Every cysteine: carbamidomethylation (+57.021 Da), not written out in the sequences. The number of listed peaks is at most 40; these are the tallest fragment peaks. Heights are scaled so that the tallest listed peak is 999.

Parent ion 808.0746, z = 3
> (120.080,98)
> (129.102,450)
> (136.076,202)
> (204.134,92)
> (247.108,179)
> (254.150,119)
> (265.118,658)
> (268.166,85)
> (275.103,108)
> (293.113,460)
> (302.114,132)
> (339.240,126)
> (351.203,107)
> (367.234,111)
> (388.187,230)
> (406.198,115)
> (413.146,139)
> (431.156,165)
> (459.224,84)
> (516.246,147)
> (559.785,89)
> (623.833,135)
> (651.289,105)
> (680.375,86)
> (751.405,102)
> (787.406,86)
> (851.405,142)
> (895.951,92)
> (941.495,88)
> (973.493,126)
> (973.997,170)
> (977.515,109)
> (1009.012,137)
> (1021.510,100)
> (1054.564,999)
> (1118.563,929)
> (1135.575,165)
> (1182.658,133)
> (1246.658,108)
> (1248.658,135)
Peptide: EYLAGVEWDIKPGITVSM(ox)GGQR (fairly high, 90%)
Mods: oxidation on M18; Elemental formula: C107H168N28O34S; Calculated monoisotopic mass: 2421.1998 Da; Share of listed intensity explained: 76%; Cleavages seen: 9 of 21; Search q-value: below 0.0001; Residues whose order the peaks leave open: E1-Y2, G5-D9, G13-I14, T15-V16, S17-R22
Fragment assignments: y11-64 at 1054.56, y11 at 1118.56, a2 at 265.12, b2 at 293.11, b3-18 at 388.19, Y immonium at 136.08, y18^2+ isotope at 974.00, internal EWD at 431.16, b5-18 at 516.25, y8 at 851.41, internal EWD-18 at 413.15, y19^2+ at 1009.01, y12^2+ at 623.83, y12-64 at 1182.66, internal WD at 302.11, y18^2+ at 973.49, internal IKP at 339.24, b3 at 406.20, y12 at 1246.66, b2-18 at 275.10, y6 at 651.29, y10 at 1021.51, y11^2+ at 559.79, y18-64^2+ at 941.50, y8-64 at 787.41, y13^2+ at 680.38, b4-18 at 459.22
Likely co-fragmented peptide: LPGVISNQGGIEVFGK [z=2] - y2 at 204.13, b3 at 268.17, y3 at 351.20, b4 at 367.23, y11 at 1135.58, y12 at 1248.66

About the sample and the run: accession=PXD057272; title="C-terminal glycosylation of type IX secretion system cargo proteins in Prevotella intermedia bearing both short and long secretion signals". The sample was sourced from Prevotella intermedia ATCC 25611 = DSM 20706. Experimental condition: strain: ATCC 25611; medium: brain-heart infusion and tryptic soy broth with hemin, vitamin K and cysteine; time: 24 h growth. Digested with trypsin. Source instrument: Orbitrap Fusion Lumos.